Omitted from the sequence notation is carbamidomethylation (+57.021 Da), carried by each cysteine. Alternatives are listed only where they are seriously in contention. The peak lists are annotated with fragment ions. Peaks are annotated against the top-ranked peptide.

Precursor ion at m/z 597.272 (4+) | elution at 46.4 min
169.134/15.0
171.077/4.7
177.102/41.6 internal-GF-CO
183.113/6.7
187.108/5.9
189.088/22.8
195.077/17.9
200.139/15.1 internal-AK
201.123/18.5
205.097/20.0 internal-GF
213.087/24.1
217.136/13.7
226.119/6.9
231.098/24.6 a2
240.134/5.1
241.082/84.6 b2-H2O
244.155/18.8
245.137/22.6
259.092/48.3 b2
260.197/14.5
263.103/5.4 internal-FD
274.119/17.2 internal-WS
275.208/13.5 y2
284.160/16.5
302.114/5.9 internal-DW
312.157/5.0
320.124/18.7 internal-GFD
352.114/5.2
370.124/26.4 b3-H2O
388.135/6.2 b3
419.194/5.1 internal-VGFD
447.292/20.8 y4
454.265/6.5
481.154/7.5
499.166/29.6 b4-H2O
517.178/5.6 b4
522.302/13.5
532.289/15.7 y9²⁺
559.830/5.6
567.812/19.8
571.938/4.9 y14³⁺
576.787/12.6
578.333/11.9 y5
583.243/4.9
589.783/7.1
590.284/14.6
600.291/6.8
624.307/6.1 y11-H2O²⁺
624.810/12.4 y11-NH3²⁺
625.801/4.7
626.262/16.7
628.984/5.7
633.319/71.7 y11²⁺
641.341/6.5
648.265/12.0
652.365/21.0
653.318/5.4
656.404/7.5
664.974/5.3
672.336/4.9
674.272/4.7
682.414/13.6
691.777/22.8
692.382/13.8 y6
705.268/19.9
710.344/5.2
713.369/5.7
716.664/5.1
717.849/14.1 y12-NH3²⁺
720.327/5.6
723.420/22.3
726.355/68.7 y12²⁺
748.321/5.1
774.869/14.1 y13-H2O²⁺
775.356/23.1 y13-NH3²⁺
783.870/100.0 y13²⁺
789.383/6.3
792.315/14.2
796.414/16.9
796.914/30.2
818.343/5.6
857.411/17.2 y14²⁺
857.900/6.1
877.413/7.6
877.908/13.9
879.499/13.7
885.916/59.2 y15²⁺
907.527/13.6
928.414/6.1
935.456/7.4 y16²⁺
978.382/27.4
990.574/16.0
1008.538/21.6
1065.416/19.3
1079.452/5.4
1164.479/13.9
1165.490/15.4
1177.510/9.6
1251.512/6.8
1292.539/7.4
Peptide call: EEEEVGFDWSDRNTNMTAKK
Posterior probability: 99%
Modifications: none
Chemical formula: C100H152N28O38S
Calculated monoisotopic mass: 2385.0543 Da
Intensity explained: 51%
Bonds covered: 13 of 19
Observed mass: 2385.059 Da

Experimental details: Species: Homo sapiens. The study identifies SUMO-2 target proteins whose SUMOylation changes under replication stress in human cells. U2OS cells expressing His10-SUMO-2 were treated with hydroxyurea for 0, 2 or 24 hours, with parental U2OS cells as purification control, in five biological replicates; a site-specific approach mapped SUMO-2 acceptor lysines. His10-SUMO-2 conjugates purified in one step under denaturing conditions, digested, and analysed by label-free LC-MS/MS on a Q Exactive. The sample: strain: U2OS; treatment: hydroxyurea; time: 24 h; extract: His10-SUMO-2 conjugate purification (denaturing). The peptides result from digestion with trypsin. Fragmentation used: HCD.